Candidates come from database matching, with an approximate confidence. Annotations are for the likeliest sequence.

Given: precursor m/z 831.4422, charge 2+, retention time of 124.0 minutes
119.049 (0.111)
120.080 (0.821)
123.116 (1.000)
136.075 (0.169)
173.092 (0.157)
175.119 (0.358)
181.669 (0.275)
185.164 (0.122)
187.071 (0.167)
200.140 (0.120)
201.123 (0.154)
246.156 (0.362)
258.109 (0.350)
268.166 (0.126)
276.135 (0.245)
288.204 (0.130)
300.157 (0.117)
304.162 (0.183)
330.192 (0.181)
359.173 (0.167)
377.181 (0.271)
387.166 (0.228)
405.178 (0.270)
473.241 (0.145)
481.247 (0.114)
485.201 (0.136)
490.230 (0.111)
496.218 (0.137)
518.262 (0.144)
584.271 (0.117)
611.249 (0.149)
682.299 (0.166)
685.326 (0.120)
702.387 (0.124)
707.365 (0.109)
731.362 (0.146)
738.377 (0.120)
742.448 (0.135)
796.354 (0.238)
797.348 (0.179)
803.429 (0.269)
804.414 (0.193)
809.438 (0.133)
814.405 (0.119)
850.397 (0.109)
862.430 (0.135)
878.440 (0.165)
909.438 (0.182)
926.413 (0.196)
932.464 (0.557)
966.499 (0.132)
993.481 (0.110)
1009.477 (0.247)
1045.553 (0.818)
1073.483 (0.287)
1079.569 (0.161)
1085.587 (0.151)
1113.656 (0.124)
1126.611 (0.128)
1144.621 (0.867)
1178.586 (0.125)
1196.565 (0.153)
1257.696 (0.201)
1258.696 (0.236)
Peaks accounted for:
m/z 175.119: y1
m/z 246.156: y2
m/z 702.387: y6
m/z 803.429: y7
m/z 932.464: y8
m/z 1045.553: y9
m/z 1144.621: y10
m/z 1257.696: y11
m/z 187.071: b2
m/z 258.109: b3
m/z 405.178: b4
m/z 518.262: b5
m/z 1126.611: y10-H2O
m/z 387.166: b4-H2O
m/z 377.181: a4
m/z 276.135: internal-GAF
m/z 120.080: imm. F
m/z 1258.696: y11+i
Shortlist:
1. EGAFIVIETLIDDAR, probability 0.99
PTMs: none | Share of listed intensity explained: 45% | Bonds covered: 10 of 14 | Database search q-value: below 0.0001 | Residues the ladder does not order: E1-G2, L10-D13

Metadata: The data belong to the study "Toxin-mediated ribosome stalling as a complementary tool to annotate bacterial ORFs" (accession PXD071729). Sample organism: Mycobacterium tuberculosis H37Rv. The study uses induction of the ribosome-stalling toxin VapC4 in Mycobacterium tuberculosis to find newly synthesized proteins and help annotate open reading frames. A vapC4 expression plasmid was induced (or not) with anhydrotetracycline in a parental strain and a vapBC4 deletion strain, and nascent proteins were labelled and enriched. Proteins were cut into peptides with trypsin. These spectra were measured on Orbitrap Eclipse.